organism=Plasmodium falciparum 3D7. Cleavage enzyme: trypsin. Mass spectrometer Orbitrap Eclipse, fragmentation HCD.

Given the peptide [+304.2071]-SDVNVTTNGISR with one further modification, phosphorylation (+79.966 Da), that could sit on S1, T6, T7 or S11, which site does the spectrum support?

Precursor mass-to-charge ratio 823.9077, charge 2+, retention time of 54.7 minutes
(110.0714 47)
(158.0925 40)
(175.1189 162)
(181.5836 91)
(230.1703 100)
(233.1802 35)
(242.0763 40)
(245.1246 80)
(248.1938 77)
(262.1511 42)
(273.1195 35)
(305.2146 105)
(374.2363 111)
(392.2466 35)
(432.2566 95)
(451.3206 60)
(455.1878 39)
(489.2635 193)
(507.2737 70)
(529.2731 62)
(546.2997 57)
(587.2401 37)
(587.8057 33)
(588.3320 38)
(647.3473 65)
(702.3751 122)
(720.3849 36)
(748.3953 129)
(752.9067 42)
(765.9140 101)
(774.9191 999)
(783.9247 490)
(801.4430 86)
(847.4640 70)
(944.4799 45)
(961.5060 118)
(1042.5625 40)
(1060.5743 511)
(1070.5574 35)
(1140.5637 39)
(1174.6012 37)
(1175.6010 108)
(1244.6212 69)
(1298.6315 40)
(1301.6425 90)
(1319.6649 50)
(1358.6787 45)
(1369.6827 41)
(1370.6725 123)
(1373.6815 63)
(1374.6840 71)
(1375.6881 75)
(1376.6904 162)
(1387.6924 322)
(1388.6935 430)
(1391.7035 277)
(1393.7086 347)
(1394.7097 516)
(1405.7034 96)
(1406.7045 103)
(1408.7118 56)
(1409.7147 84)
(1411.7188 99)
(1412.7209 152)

The peptide is [+304.2071]-S[+79.9663]DVNVTTNGISR, with the modification on S1. Localization to S1 is in line with y7 at 748.3953, y9 at 961.5060 and y10 at 1060.5743; localization to T6 is not. A modification at S1 accounts for y7 at 748.3953, y9 at 961.5060 and y10 at 1060.5743, whereas one at T7 does not. The ion evidence from y7 at 748.3953, y9 at 961.5060 and y10 at 1060.5743 matches a modified S1 and not a modification on S11.

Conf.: 99%
Ions assigned: y1-NH3 158.09 | y1 175.12 | y2-NH3 245.12 | y2 262.15 | int(TNG) 273.12 | whole tag 305.21 | y4 432.26 | b2-H3PO4 489.26 | y5-NH3 529.27 | y5 546.30 | b2 587.24 | b3-H3PO4 588.33 | y6 647.35 | b4-H3PO4 702.38 | y7 748.40 | p-H3PO4²⁺ 774.92 | b5-H3PO4 801.44 | y8 847.46 | y9-NH3 944.48 | y9 961.51 | y10-H2O 1042.56 | y10 1060.57 | b9-H3PO4 1174.60 | y11 1175.60